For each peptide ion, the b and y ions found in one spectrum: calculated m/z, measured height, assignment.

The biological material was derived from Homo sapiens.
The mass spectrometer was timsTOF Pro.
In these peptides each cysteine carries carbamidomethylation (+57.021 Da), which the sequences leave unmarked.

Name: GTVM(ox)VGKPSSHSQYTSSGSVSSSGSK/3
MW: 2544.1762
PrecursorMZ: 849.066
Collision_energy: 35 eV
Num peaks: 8
258.145 364 b3
504.249 449 b5
592.790 186 b12^2+
656.819 999 b13^2+
681.313 798 y14^2+
882.416 271 y10
1021.475 271 y21^2+
1071.009 395 y22^2+

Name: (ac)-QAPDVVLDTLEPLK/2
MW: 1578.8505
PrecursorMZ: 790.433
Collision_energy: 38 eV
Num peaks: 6
260.197 830 y2
339.166 324 b3
765.414 774 b7
880.441 591 b8
1241.699 155 y11
1433.752 999 b13

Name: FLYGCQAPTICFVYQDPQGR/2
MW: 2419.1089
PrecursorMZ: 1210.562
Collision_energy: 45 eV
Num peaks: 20
261.160 386 b2
424.223 240 b3
457.252 999 y4
481.245 155 b4
572.279 594 y5
641.275 212 b5
700.337 302 y6
769.334 283 b6
840.371 726 b7
863.401 500 y7
962.469 278 y8
1038.471 184 b9
1109.537 226 y9
1151.555 250 b10
1269.568 52 y10
1311.586 94 b11
1382.652 236 y11
1458.654 236 b12
1557.723 146 b13
1580.753 212 y13

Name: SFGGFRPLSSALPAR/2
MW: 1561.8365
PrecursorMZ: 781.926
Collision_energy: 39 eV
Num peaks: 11
343.209 999 y3
456.293 856 y4
527.330 692 y5
614.362 736 y6
652.320 560 b6
701.394 241 y7
814.478 252 y8
862.457 582 b8
911.531 285 y9
1107.558 318 b11
1220.642 241 b12

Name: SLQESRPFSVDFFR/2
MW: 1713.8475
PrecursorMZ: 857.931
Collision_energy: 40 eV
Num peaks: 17
322.187 690 y2
329.182 386 b3
458.225 315 b4
469.256 999 y3
545.257 287 b5
584.283 66 y4
683.351 149 y5
701.358 337 b6
770.383 342 y6
798.410 226 b7
917.452 127 y7
945.479 61 b8
1014.504 138 y8
1032.511 254 b9
1131.579 132 b10
1170.605 155 y9
1246.606 232 b11

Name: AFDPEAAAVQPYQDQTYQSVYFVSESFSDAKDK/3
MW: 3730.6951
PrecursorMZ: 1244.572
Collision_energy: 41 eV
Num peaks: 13
461.272 670 y4
631.272 145 b6
702.309 513 b7
761.857 644 y13^2+
773.346 289 b8
872.415 513 b9
897.431 342 y8
1000.468 329 y17^2+
1000.473 315 b10
1172.534 933 y20^2+
1366.622 999 y23^2+
1430.651 618 y24^2+
1480.185 986 y25^2+

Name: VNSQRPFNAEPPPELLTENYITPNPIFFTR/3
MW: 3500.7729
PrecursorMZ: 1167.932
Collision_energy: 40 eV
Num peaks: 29
276.167 410 y2
423.235 321 y3
496.272 874 y8^2+
546.795 553 y9^2+
570.303 508 y4
572.281 482 b10^2+
585.310 812 b5
620.807 901 b11^2+
683.388 392 y5
780.440 98 y6
856.936 696 y14^2+
894.483 589 y7
895.465 482 b16^2+
913.478 910 y15^2+
945.989 553 b17^2+
991.536 464 y8
1010.510 312 b18^2+
1067.532 223 b19^2+
1092.584 348 y9
1131.594 268 y19^2+
1143.554 937 b10
1149.063 963 b20^2+
1180.120 696 y20^2+
1205.605 339 b21^2+
1205.668 107 y10
1240.607 357 b11
1256.129 999 b22^2+
1368.731 89 y11
1459.242 232 y25^2+

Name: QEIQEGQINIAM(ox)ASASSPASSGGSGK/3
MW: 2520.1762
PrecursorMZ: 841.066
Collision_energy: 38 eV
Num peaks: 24
258.108 999 b2
291.166 662 y3
371.193 766 b3
417.701 675 y10^2+
492.241 623 y6
499.251 324 b4
579.273 389 y7
628.294 597 b5
649.288 662 y15^2+
650.310 908 y8
685.315 857 b6
747.363 999 y9
813.374 571 b7
834.395 701 y10
921.427 584 y11
926.458 428 b8
992.464 376 y12
1040.501 506 b9
1079.496 545 y13
1132.545 895 y24^2+
1150.533 143 y14
1153.585 286 b10
1224.622 169 b11
1297.569 299 y15